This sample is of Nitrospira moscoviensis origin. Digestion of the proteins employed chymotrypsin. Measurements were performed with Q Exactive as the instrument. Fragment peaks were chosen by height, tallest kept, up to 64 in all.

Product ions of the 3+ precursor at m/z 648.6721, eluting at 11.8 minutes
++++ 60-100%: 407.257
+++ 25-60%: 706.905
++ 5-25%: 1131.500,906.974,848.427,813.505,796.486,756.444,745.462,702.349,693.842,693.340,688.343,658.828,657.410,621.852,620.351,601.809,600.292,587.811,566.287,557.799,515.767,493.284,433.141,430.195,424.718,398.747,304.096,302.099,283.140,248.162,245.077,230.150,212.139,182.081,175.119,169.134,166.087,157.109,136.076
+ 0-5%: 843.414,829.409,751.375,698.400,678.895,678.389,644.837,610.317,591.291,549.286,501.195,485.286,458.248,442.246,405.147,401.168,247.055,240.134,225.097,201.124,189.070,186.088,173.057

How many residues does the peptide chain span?
Residues: 18.

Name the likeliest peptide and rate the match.
MGDEVGIKEGDPVKRTGR
Confidence in the match: firm, 99%

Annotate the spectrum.
y1-H2O 157.109, int(GD) 173.057, y1 175.119, b2 189.070, int(DE) 245.077, int(GDE) 302.099, b3 304.096, y7-NH3 2+ 398.747, int(GDEV) 401.168, a4 405.147, y7 2+ 407.257, int(KEGD) 430.195, b4 433.141, y9 2+ 493.284, y10-NH3 2+ 549.286, y10 2+ 557.799, y11 2+ 621.852, y12 2+ 678.389, y12 2+ isotope 678.895, y13-NH3 2+ 698.400, y13 2+ 706.905, y14 2+ 756.444, y7-NH3 796.486, y7 813.505, b16-NH3 2+ 848.427, y17 2+ 906.974, b11 1131.500

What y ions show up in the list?
y1, y7, y9, y10, y11, y12, y13, y14 and y17.

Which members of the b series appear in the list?
b2, b3, b4 and b11.

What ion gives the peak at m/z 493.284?
Peak at m/z 493.284, assigned y9 2+: the last 9 residues (GDPVKRTGR), charge 2+.